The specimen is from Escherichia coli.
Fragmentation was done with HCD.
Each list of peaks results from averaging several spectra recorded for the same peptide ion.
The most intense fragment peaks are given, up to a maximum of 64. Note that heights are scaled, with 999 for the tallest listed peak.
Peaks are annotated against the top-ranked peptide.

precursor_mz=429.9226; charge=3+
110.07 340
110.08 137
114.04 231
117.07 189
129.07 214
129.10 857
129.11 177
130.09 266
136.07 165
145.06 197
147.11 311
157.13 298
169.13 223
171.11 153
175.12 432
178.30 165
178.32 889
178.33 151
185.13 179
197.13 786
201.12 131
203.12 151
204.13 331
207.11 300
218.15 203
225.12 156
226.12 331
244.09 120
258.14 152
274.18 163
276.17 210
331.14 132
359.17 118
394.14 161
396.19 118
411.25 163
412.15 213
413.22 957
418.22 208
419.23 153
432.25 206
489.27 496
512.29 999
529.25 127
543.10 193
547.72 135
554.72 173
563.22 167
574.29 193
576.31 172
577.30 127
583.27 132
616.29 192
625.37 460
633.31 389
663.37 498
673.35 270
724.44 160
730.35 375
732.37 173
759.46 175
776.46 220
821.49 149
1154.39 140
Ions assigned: y1 +R at 175.12 | y2 +T at 276.17 | y3 +H at 413.22 | y3++ at 207.11 | y4 +V at 512.29 | y5 +I at 625.37 | y6 +V at 724.44 | y7 +P at 821.49 | y7++ at 411.25 | b2 +E[Glu->pyro-Glu]L at 225.12 | b6 at 663.37 | b7 +I at 776.46 | y3-NH3 at 396.19 | a2 at 197.13 | immonium H at 110.07 | immonium R at 129.11
Top hit: E[Glu->pyro-Glu]LNKPVIVHTR
Estimated confidence: 99%
PTMs: cyclisation to pyroglutamate on E1
Monoisotopic mass: 1286.7459 Da
From protein: Uncharacterized metal-dependent hydrolase YcfH (ycfH, P0AFQ7)
Residues: 122-132
Protein's organism: Escherichia coli
Order not shown by the fragments: E1-L2, N3-K4